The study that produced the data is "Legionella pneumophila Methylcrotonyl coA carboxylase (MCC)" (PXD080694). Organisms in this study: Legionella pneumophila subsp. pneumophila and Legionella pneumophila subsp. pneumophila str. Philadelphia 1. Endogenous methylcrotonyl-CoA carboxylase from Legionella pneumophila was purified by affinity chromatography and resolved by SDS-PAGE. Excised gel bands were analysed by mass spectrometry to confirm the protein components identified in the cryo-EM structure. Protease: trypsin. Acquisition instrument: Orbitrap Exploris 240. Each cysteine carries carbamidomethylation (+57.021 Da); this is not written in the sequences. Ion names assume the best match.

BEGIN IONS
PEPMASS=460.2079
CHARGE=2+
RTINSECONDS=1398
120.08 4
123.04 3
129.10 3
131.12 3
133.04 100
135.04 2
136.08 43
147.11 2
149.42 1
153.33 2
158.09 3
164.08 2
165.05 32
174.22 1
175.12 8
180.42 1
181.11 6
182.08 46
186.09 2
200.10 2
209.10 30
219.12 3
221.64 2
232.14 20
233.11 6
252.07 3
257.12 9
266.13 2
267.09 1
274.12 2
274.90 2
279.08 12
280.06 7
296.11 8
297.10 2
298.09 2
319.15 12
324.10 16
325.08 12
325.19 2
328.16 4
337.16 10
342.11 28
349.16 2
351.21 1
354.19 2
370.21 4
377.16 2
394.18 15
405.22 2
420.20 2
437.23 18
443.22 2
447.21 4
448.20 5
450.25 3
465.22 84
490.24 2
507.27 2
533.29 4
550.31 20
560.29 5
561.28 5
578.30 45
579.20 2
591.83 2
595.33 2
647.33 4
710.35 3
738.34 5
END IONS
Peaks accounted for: {"133.04": "imm. C(cam)", "136.08": "imm. Y", "158.09": "internal-QG-CO", "181.11": "a2", "182.08": "y1", "186.09": "internal-QG", "200.10": "internal-AQ", "209.10": "b2", "233.11": "b5++", "257.12": "internal-AQG", "274.12": "internal-IC", "319.15": "b3-H2O", "324.10": "y2-H2O", "328.16": "internal-AQGA", "337.16": "b3", "342.11": "y2", "370.21": "internal-QGAI", "377.16": "b4-NH3", "394.18": "b4", "437.23": "a5", "447.21": "b5-H2O", "448.20": "b5-NH3", "465.22": "b5", "550.31": "a6", "560.29": "b6-H2O", "578.30": "b6", "738.34": "b7"}
What it could be:
* HAQGAICY 99%
Mods: only the fixed ones; Elemental formula: C39H58N12O12S; Share of listed intensity explained: 75%; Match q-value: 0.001; Protein: Oxaloacetate decarboxylase alpha subunit (lpg0466, Q5ZYA6); Protein's organism: Legionella pneumophila; Peptide ends: one end was not made by the enzyme; Order not shown by the fragments: H1-A2